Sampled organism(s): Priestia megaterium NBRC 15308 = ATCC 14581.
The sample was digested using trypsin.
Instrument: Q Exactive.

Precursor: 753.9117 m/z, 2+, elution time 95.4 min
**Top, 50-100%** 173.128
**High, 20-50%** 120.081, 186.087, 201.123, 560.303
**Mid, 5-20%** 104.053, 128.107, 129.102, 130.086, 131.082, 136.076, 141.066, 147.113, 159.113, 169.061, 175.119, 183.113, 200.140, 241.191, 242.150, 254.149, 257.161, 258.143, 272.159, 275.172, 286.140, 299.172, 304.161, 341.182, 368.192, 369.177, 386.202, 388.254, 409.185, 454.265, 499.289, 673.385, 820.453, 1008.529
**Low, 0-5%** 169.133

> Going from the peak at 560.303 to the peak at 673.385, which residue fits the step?
It works out to 113.082, which fits leucine or isoleucine (L/I) (residue mass 113.084).

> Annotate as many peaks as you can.
147.113 is y1 +K | 275.172 is y2 +Q | 388.254 is y3 +I | 560.303 is y5 +GD | 673.385 is y6 +I | 820.453 is y7 +F | 1008.529 is y9 +ST | 201.123 is b2 +SI | 272.159 is b3 +A | 386.202 is b4 +N | 499.289 is b5 +I | 129.102 is y1-H2O | 130.086 is y1-NH3 | 257.161 is y2-H2O | 258.143 is y2-NH3 | 183.113 is b2-H2O | 254.149 is b3-H2O | 368.192 is b4-H2O | 369.177 is b4-NH3 | 173.128 is a2 | 186.087 is internal AN | 242.150 is internal IQ | 286.140 is internal IGD | 299.172 is internal IAN | 120.081 is immonium F

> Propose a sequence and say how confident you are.
* SIANISTFIGDIQK (0.99)

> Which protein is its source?
Methyl-accepting chemotaxis (MCP) signaling domain protein (BG04_807, A0A0B6AR98), residues 334 to 347.

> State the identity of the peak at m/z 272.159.
Peak m/z 272.159 -> b3: the first 3 residues (SIA), charge 1+.